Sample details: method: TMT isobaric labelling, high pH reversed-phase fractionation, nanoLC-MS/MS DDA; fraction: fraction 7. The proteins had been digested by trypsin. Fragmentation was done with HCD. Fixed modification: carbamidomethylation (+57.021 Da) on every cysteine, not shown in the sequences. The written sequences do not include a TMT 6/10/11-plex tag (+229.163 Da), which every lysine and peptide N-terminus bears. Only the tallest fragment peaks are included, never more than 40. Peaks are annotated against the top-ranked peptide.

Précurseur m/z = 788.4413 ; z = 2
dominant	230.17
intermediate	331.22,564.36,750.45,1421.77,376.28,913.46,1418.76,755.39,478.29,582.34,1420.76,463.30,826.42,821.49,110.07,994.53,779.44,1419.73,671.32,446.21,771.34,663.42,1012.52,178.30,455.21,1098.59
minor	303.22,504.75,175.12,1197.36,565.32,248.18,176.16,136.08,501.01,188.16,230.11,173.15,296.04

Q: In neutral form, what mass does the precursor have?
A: It comes to 1574.868 Da, via (m/z − 1.00728) × 2.

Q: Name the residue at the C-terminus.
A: Lysine (K)

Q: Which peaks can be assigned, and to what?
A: intact tag at 230.17; a1 at 303.22; b1 at 331.22; y1 at 376.28; y2 at 463.30; b2 at 478.29; y3 at 564.36; b3 at 565.32; y4 at 663.42; y5 at 750.45; b4 at 755.39; prec-H2O²⁺ at 779.44; y6 at 821.49; b5 at 826.42; b6 at 913.46; b7 at 1012.52; y8 at 1098.59

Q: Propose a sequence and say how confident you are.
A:
#1 TFSW[Trp->Kynurenin]ASVTSK: fairly confident, 90%

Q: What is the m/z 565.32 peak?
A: The peak at m/z 565.32 is b3: the first 3 residues (TFS), charge 1+.

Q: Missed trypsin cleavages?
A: None present.